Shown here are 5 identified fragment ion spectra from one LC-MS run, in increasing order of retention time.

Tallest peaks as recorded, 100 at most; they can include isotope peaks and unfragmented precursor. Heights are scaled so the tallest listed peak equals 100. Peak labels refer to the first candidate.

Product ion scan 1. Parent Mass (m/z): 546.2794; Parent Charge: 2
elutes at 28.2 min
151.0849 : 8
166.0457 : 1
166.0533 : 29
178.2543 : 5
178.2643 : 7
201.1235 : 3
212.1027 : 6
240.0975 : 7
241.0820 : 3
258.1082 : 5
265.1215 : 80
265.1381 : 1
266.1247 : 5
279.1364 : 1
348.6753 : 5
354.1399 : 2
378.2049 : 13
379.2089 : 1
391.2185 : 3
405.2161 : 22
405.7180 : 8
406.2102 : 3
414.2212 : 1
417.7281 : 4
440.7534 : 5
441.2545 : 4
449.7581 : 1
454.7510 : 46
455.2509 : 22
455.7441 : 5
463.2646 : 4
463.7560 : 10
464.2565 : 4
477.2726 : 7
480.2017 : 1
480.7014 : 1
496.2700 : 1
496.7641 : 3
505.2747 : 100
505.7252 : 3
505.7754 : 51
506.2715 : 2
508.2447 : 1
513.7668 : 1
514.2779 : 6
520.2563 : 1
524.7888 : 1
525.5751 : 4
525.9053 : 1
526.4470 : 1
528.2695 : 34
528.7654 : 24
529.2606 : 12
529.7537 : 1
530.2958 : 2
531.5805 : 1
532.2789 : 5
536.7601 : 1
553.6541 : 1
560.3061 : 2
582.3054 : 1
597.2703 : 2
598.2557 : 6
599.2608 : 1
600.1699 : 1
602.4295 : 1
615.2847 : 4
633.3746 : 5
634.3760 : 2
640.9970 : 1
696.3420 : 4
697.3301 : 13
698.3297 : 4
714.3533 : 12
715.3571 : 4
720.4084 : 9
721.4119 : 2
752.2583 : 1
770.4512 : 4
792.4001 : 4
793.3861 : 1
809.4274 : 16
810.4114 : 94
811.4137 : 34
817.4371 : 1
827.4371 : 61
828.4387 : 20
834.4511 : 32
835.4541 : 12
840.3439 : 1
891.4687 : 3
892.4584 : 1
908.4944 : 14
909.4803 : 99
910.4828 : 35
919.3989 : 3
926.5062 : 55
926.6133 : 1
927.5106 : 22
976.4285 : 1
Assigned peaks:
166.0533 y1 +M[Oxidation]
265.1215 y2 +V
378.2049 y3 +I
477.2726 y4 +V
633.3746 y5 +R
720.4084 y6 +S
834.4511 y7 +N
417.7281 y7(2+)
258.1082 b2 +QE
615.2847 b5 +NSR
714.3533 b6 +V
827.4371 b7 +I
414.2212 b7(2+)
926.5062 b8 +V
463.7560 b8(2+)
201.1235 y2-64
770.4512 y7-64
240.0975 b2-18
241.0820 b2-17
354.1399 b3-18
597.2703 b5-18
598.2557 b5-17
696.3420 b6-18
697.3301 b6-17
348.6753 b6-18(2+)
809.4274 b7-18
810.4114 b7-17
405.2161 b7-18(2+)
908.4944 b8-18
909.4803 b8-17
454.7510 b8-18(2+)
514.2779 prec-64(2+)
266.1247 y2 iso1
379.2089 y3 iso1
405.7180 b7-18(2+) iso1
455.2509 b8-18(2+) iso1
464.2565 b8(2+) iso1
599.2608 b5-17 iso1
634.3760 y5 iso1
698.3297 b6-17 iso1
715.3571 b6 iso1
721.4119 y6 iso1
811.4137 b7-17 iso1
828.4387 b7 iso1
835.4541 y7 iso1
910.4828 b8-17 iso1
927.5106 b8 iso1
First choice: QENSRVIVM[Oxidation]
Confidence: 0.99

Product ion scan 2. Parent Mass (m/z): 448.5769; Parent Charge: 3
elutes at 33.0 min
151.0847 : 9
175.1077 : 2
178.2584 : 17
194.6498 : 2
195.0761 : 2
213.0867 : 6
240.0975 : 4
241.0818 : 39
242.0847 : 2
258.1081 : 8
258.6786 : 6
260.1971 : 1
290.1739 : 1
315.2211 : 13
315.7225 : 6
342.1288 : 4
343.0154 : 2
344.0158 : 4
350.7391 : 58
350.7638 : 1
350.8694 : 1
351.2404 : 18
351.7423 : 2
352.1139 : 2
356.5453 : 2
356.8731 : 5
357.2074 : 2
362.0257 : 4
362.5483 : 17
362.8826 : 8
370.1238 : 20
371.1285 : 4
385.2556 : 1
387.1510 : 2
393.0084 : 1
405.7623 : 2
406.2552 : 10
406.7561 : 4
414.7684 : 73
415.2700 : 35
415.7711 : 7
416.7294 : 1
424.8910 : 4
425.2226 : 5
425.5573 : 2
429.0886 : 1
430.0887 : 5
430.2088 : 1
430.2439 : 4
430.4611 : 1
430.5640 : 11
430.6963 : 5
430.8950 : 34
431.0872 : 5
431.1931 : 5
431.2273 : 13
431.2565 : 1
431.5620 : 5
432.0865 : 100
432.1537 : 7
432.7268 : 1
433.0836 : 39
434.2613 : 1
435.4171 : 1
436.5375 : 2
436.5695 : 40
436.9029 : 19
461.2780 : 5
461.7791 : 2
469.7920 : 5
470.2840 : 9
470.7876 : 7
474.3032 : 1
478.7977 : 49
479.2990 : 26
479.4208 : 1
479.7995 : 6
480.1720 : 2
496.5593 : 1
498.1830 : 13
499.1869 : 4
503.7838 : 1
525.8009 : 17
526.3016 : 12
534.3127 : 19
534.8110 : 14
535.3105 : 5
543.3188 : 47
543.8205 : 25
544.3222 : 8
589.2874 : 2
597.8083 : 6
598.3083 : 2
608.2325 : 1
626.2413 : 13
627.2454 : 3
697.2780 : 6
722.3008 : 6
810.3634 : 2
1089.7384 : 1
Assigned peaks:
260.1971 y2 +KL
194.6498 y3(2+) +K
258.6786 y4(2+) +Q
315.2211 y5(2+) +L
350.7391 y6(2+) +A
414.7684 y7(2+) +Q
478.7977 y8(2+) +Q
543.3188 y9(2+) +E
362.5483 y9(3+)
406.2552 y7-17(2+)
470.2840 y8-17(2+)
534.3127 y9-18(2+)
241.0818 b2-18
370.1238 b3-18
498.1830 b4-18
626.2413 b5-18
697.2780 b6-18
810.3634 b7-18
597.8083 b10-18(2+)
240.0975 EQ-18 internal
258.1081 EQ internal
385.2556 QKK internal
387.1510 EEQ internal
242.0847 b2-18 iso1
315.7225 y5(2+) iso1
351.2404 y6(2+) iso1
351.7423 y6(2+) iso2
362.8826 y9(3+) iso1
371.1285 b3-18 iso1
406.7561 y7-17(2+) iso1
415.2700 y7(2+) iso1
415.7711 y7(2+) iso2
470.7876 y8-17(2+) iso1
479.2990 y8(2+) iso1
479.7995 y8(2+) iso2
499.1869 b4-18 iso1
534.8110 y9-18(2+) iso1
535.3105 y9-18(2+) iso2
543.8205 y9(2+) iso1
544.3222 y9(2+) iso2
598.3083 b10-18(2+) iso1
627.2454 b5-18 iso1
First choice: EEEQQALQKKL
Confidence: 0.99

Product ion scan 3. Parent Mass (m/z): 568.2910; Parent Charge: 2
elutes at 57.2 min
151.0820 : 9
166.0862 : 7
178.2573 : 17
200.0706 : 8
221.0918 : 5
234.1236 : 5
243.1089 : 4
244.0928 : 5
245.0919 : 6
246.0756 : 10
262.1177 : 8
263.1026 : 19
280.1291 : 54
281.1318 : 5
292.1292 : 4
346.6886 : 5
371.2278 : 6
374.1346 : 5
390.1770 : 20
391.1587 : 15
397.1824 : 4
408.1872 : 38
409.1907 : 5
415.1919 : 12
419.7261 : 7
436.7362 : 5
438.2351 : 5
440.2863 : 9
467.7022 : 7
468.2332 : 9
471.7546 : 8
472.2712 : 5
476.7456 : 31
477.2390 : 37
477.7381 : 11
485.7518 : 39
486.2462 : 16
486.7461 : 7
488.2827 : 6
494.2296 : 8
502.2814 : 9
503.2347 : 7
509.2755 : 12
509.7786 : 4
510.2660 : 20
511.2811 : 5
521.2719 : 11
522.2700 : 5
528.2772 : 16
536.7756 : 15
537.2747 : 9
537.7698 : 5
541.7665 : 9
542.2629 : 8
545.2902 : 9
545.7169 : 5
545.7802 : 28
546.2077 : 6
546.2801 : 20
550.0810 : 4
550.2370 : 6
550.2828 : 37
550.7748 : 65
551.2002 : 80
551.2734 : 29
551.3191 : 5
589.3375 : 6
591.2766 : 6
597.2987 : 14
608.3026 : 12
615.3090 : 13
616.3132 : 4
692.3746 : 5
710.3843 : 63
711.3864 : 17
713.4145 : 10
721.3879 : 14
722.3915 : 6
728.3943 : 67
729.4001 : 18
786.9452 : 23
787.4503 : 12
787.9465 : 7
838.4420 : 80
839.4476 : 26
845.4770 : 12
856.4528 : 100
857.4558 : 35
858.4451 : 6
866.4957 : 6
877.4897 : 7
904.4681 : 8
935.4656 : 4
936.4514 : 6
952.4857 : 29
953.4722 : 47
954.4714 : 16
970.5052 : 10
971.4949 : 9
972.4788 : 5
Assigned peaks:
166.0862 y1 +F
280.1291 y2 +N
408.1872 y3 +Q
521.2719 y4 +I
608.3026 y5 +S
721.3879 y6 +L
877.4897 y7 +R
415.1919 b3 +EER
528.2772 b4 +L
615.3090 b5 +S
728.3943 b6 +I
856.4528 b7 +Q
485.7518 b8(2+) +N
262.1177 y2-18
263.1026 y2-17
390.1770 y3-18
391.1587 y3-17
591.2766 y5-17
397.1824 b3-18
510.2660 b4-18
597.2987 b5-18
710.3843 b6-18
838.4420 b7-18
419.7261 b7-18(2+)
952.4857 b8-18
953.4722 b8-17
476.7456 b8-18(2+)
477.2390 b8-17(2+)
243.1089 QN internal
281.1318 y2 iso1
409.1907 y3 iso1
477.7381 b8-17(2+) iso1
616.3132 b5 iso1
711.3864 b6-18 iso1
722.3915 y6 iso1
729.4001 b6 iso1
839.4476 b7-18 iso1
857.4558 b7 iso1
954.4714 b8-17 iso1
First choice: EERLSIQNF
Confidence: 0.99

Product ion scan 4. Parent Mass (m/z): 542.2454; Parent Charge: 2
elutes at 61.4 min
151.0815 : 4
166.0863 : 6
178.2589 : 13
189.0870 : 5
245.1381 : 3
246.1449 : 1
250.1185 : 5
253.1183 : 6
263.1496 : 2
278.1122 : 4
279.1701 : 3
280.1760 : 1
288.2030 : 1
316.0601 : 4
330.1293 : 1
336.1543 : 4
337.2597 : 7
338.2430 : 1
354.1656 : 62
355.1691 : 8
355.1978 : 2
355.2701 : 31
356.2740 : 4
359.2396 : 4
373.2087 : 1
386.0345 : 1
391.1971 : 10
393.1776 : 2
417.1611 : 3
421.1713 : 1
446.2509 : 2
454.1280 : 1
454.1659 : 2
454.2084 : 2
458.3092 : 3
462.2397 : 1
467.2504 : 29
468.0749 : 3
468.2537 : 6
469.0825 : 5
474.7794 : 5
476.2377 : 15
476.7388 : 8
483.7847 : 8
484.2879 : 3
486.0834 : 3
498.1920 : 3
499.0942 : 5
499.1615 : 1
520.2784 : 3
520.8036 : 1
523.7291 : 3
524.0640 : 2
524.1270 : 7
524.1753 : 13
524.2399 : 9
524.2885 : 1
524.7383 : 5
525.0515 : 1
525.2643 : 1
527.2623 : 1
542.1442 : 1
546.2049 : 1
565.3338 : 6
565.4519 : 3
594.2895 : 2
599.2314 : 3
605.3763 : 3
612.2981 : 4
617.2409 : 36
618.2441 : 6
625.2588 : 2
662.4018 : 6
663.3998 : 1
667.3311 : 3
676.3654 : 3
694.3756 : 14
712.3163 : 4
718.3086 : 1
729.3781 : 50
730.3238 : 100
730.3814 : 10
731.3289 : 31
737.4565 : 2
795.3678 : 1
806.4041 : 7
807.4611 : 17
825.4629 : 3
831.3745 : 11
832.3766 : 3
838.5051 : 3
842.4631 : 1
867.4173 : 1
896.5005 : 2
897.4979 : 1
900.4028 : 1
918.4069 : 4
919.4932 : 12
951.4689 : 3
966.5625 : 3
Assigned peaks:
166.0863 y1 +F
253.1183 y2 +S
354.1656 y3 +T
467.2504 y4 +I
667.3311 y6 +EA
867.4173 y8 +AE
417.1611 b4
546.2049 b5 +E
617.2409 b6 +A
730.3238 b7 +I
831.3745 b8 +T
918.4069 b9 +S
336.1543 y3-18
520.2784 y5-18
599.2314 b6-18
712.3163 b7-18
900.4028 b9-18
189.0870 a2
330.1293 EAE internal
373.2087 AITS internal
355.1691 y3 iso1
468.2537 y4 iso1
618.2441 b6 iso1
731.3289 b7 iso1
832.3766 b8 iso1
First choice: SEAEEAITSF
Confidence: 0.99
Likely co-fragmented peptide: NYIEGTKLF (2+), giving b2 278.1122, y2 279.1701, b3 391.1971, y5 565.3338, y6 694.3756, b7 806.4041, y7 807.4611, b8 919.4932

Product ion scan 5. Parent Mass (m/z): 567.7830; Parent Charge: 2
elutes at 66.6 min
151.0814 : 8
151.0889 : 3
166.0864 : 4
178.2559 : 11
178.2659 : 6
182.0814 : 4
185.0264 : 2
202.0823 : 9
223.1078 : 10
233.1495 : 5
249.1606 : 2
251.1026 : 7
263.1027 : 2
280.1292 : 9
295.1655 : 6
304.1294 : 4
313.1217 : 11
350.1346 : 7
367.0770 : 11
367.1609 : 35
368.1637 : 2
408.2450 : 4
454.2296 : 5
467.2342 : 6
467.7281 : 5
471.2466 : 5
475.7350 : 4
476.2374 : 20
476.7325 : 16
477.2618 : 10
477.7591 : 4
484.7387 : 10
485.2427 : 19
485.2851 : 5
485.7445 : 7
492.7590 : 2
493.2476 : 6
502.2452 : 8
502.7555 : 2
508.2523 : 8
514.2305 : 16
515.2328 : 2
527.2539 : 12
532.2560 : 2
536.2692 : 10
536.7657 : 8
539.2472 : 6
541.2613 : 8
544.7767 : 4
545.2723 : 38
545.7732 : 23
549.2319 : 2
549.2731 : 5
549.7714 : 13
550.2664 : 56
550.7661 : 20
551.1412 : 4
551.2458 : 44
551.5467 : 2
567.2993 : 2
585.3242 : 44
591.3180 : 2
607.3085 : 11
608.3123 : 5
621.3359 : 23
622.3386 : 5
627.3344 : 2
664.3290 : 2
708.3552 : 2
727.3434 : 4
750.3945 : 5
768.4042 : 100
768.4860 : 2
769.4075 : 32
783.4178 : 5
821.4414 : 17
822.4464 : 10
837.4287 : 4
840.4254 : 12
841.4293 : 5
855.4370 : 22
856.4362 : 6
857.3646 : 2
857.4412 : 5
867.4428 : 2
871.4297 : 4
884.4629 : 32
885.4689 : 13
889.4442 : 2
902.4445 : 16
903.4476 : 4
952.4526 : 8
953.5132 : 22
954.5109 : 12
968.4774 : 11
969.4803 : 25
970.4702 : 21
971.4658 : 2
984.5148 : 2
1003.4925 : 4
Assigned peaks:
166.0864 y1 +F
280.1292 y2 +N
367.1609 y3 +S
514.2305 y4 +F
783.4178 y6 +RL
884.4629 y7 +T
251.1026 b2 +SY
508.2523 b4 +TR
621.3359 b5 +L
768.4042 b6 +F
855.4370 b7 +S
969.4803 b8 +N
485.2427 b8(2+)
263.1027 y2-17
350.1346 y3-17
867.4428 y7-17
750.3945 b6-18
837.4287 b7-18
952.4526 b8-17
476.2374 b8-18(2+)
476.7325 b8-17(2+)
223.1078 a2
202.0823 SN internal
368.1637 y3 iso1
485.7445 b8(2+) iso1
515.2328 y4 iso1
622.3386 b5 iso1
769.4075 b6 iso1
856.4362 b7 iso1
857.4412 b7 iso2
885.4689 y7 iso1
First choice: SYTRLFSNF
Confidence: 0.99

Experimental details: Sample organism: Homo sapiens. Digestion: none; peptides measured without protease treatment. For these measurements the instrument was Orbitrap Fusion Lumos and fragmentation was done by CID.